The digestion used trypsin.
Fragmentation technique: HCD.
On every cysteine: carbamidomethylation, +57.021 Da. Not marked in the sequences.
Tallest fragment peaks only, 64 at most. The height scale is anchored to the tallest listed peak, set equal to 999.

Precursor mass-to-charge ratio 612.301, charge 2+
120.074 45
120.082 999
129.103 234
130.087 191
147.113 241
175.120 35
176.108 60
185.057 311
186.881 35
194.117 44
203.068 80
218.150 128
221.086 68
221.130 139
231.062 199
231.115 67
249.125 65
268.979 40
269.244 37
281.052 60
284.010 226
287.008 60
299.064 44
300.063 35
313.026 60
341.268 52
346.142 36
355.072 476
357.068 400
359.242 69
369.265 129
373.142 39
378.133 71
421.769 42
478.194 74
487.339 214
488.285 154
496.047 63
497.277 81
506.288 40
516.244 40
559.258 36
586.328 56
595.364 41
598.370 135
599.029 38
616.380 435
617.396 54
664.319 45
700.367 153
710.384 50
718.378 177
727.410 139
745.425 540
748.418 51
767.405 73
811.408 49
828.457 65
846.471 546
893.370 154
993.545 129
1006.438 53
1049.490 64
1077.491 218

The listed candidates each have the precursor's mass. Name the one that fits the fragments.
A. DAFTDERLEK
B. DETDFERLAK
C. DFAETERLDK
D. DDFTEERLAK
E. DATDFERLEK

Which one? D, DDFTEERLAK. For the b and y ions, the match counts are 2 for A, 7 for B, 2 for C, 12 for D and 2 for E.

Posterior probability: 0.99
Ion assignments:
ion	m/z
imm. F	120.082
y7	846.471
y6	745.425
y5	616.380
y1	147.113
y1-H2O	129.103
b9	1077.491
y4	487.339
b2	231.062
y1-NH3	130.087
b7	893.370
int(FT-CO)	221.130
y6-H2O	727.410
y5-H2O	598.370
y8	993.545
y2	218.150
y8^2	497.277
a2	203.068
b3	378.133
int(FT-H2O)	231.115
int(FT)	249.125
y7-H2O	828.457
a9	1049.490
int(TEER)	516.244